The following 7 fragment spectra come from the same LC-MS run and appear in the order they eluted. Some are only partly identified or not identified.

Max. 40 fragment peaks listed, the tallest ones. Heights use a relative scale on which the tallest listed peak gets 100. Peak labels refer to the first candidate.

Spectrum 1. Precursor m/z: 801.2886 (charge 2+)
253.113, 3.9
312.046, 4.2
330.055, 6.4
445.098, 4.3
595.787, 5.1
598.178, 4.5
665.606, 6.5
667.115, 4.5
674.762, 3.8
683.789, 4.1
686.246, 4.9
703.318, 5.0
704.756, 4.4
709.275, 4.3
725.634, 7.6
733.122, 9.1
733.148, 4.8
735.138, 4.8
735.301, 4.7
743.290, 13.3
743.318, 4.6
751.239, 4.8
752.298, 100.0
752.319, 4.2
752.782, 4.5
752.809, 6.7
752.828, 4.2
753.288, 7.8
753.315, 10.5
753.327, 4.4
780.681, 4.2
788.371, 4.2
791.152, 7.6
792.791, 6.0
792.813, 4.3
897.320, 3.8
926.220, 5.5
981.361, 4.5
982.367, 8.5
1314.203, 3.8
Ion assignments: none made
Rank 1: no confident match
Precursor neutral mass: 1600.563 Da

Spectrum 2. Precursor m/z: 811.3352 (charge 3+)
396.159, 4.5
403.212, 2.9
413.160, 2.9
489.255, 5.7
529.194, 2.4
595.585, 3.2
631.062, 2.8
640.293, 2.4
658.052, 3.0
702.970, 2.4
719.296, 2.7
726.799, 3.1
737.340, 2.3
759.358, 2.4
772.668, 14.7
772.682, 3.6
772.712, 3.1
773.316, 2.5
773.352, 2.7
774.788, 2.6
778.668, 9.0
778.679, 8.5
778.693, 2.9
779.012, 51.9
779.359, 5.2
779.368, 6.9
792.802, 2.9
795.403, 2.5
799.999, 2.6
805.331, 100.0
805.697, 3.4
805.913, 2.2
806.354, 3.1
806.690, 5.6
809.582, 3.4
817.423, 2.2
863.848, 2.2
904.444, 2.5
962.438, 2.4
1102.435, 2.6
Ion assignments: none made
Rank 1: unassigned
Precursor neutral mass: 2430.984 Da

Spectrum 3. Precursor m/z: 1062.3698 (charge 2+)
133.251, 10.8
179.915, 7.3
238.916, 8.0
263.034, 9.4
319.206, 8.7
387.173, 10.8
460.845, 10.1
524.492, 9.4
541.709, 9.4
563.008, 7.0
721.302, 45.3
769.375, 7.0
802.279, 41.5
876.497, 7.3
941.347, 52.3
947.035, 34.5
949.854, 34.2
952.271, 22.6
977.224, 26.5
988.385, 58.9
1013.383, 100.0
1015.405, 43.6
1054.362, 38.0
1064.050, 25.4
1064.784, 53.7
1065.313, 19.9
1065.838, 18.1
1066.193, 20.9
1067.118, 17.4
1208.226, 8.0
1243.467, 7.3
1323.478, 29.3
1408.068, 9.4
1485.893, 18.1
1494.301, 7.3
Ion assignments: none made
Rank 1: no peptide assigned
Precursor neutral mass: 2122.725 Da

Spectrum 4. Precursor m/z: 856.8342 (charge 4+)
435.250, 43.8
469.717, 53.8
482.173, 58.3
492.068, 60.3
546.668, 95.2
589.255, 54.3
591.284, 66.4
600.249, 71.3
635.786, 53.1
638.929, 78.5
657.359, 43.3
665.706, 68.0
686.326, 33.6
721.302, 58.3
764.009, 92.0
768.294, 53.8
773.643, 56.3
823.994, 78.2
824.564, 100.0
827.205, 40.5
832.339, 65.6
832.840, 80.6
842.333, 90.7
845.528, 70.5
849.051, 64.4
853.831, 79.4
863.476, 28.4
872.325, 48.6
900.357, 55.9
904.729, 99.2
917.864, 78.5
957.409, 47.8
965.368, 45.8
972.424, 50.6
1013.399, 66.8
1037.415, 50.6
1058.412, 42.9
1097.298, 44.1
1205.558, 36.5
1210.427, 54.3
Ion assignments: none made
Rank 1: unidentified
Precursor neutral mass: 3423.308 Da

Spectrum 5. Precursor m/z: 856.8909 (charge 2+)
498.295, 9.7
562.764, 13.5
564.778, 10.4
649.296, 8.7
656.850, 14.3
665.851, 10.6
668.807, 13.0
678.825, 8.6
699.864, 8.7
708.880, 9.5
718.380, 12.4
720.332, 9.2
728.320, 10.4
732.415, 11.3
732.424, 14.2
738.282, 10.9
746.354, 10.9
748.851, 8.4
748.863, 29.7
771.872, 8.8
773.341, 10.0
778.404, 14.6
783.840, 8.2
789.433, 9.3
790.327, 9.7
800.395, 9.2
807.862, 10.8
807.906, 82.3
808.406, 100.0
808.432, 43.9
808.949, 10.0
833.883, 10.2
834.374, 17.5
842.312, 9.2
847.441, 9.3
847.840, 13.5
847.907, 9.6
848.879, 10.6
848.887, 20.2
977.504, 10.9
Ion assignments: none made
Rank 1: unassigned
Precursor neutral mass: 1711.767 Da

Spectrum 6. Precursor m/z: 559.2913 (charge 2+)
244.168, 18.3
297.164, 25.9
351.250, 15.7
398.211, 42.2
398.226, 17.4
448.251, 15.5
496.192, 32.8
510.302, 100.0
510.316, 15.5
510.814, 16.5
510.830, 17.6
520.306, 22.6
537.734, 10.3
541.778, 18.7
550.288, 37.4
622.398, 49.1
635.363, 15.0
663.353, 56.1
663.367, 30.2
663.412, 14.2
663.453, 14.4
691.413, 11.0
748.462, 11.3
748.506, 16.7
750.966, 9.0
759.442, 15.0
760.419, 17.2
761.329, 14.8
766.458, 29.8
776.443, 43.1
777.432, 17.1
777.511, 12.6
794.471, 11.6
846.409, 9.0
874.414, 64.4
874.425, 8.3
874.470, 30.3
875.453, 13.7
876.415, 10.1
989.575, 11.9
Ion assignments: y2 +PK (244.17); y6 (622.40); b4 (496.19); b7 +PPA (761.33); b8 +L (874.41); y7-98 (691.41); b4-98 (398.21); b7-98 (663.35); b8-98 (776.44); p-98^2 (510.30); p-18^2 (550.29)
Rank 1: RTAS[+79.9663]PPALPK
Conf.: low, 40%
Competing matches: -
Precursor neutral mass: 1116.568 Da

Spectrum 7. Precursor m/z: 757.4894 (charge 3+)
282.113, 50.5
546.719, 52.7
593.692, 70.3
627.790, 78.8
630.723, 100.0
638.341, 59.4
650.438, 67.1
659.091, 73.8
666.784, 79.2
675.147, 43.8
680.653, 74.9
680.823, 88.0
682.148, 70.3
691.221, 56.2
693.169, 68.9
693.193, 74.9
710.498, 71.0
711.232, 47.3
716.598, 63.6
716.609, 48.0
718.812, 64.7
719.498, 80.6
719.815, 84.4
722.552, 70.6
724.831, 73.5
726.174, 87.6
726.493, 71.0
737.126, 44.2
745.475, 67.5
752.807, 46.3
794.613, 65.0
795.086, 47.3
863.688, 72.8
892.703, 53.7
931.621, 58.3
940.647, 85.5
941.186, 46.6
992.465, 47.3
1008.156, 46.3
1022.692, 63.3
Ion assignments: none made
Rank 1: unidentified
Precursor neutral mass: 2269.446 Da

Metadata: Source organism: Homo sapiens. Sample details: strain: HEK293T; material: cell lysate; extract: TiO2 phosphopeptide enrichment; genotype: GFP only (control). The proteins had been digested by trypsin.